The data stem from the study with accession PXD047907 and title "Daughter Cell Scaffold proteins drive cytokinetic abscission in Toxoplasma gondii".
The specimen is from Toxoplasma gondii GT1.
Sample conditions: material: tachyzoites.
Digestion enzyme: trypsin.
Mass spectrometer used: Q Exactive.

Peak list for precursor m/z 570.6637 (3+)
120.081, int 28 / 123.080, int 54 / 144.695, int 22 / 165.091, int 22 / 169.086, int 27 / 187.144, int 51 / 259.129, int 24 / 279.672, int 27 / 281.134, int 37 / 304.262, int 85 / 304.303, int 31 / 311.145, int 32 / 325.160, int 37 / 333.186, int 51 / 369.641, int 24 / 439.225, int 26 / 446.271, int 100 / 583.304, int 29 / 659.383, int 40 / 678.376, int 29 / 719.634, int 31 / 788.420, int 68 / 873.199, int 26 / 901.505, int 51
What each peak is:
333.19  y3+
446.27  y4+
583.30  b6+
659.38  y6+
678.38  b7-H2O+
788.42  y7+
901.51  y8+
Peptide: EGSPLVLLLENVIASR (very likely, 90%)
PTMs: none; Calculated monoisotopic mass: 1708.9723 Da; Precursor mass error: -1.8 ppm; Explained intensity: 39%; Bond coverage: 6 of 15; Neutral mass: 1708.969 Da; Stretches of unproven order: E1-V6, N11-V12, A14-R16